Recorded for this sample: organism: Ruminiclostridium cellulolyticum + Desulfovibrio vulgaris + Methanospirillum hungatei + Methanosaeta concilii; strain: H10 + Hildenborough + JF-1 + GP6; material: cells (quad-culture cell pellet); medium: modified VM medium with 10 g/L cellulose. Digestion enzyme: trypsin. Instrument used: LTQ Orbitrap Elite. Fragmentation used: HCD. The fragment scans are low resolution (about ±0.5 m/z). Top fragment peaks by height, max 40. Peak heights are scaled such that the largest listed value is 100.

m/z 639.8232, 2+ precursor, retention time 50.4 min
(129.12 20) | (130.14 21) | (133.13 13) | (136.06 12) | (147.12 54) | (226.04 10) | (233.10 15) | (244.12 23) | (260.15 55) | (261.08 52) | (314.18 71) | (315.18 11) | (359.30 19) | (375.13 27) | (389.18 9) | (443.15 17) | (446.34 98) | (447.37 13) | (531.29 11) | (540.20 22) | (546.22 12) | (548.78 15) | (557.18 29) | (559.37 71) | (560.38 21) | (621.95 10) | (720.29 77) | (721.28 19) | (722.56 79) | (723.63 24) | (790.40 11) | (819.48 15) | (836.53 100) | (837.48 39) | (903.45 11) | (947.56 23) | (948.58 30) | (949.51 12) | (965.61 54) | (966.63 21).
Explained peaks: 129.12 (y1-H2O), 130.14 (y1-NH3), 136.06 (immonium Y), 147.12 (y1), 260.15 (y2), 314.18 (b3), 359.30 (y3), 443.15 (b4), 446.34 (y4), 447.37 (y4 13C), 540.20 (b5-NH3), 548.78 (y9++), 557.18 (b5), 559.37 (y5), 560.38 (y5 13C), 720.29 (b6), 721.28 (b6 13C), 722.56 (y6), 723.63 (y6 13C), 819.48 (y7-NH3), 836.53 (y7), 837.48 (y7 13C), 903.45 (b8-NH3), 947.56 (y8-H2O), 965.61 (y8), 966.63 (y8 13C)
Call: (-17.03)-QAMENYLSVIK, probability 99%
Mods: cyclisation to pyroglutamate on the N-terminus; Monoisotopic mass: 1277.6326 Da; Precursor error: -0.6 ppm; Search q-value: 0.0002; From protein: Pyruvate carboxyltransferase (Ccel_2177, B8I486); Protein's organism: Ruminiclostridium cellulolyticum; Residues the ladder does not order: Q1-A2